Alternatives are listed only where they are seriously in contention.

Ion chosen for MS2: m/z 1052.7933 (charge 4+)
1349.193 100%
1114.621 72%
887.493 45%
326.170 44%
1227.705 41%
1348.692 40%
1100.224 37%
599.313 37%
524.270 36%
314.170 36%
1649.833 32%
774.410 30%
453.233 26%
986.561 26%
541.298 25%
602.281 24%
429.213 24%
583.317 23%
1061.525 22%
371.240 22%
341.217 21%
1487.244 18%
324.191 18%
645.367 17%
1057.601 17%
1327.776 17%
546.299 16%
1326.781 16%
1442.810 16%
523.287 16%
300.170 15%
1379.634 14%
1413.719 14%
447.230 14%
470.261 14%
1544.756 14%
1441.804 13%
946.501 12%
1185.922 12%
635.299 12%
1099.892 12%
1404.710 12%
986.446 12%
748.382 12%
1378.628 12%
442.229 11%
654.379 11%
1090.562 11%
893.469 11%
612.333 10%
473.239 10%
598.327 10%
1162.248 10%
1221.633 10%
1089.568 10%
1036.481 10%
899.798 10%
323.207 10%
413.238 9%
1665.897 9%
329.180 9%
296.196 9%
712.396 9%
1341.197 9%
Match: QVIAALANEPLDFEPGTHFQ(deam)YSLSHDVLGAVIEVVSGQR
Confidence: medium
Lower-ranked matches: QVIAALANEPLDFEPGTHFQYSLSHDVLGAVIEVVSGQR isolated at M+1, very low
Deamidation and a 13C precursor both add about 1 Da.
Measured neutral mass: 4207.144 Da
Ion assignments (top candidate): 323.207 (b3-H2O), 324.191 (b3-NH3), 326.170 (internal PLD), 341.217 (b3), 413.238 (internal AVIE), 429.213 (y4-H2O), 447.230 (y4), 473.239 (internal PLDF), 546.299 (y5), 602.281 (internal PLDFE), 645.367 (y6), 712.396 (y14-H2O++), 774.410 (y7), 887.493 (y8), 893.469 (b9-NH3), 899.798 (y25+++), 986.561 (y9), 1057.601 (y10), 1100.224 (y30+++), 1114.621 (y11), 1221.633 (y22++), 1227.705 (y12), 1326.781 (y13), 1327.776 (y13 iso1), 1349.193 (y25++), 1404.710 (y26-H2O++), 1413.719 (y26++), 1441.804 (y14), 1442.810 (y14 iso1), 1487.244 (y27++), 1544.756 (y28++), 1649.833 (y30++), 1665.897 (y16)

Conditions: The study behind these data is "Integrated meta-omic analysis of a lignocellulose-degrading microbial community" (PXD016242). Sample details: organism: SEM1b microbial consortium (Ruminiclostridium thermocellum, Coprothermobacter proteolyticus, Methanothermobacter thermautotrophicus and others); material: cells from culture; medium: spruce cellulose medium; time: 18 h. Protease used: trypsin. Run on Q Exactive, fragmented with HCD.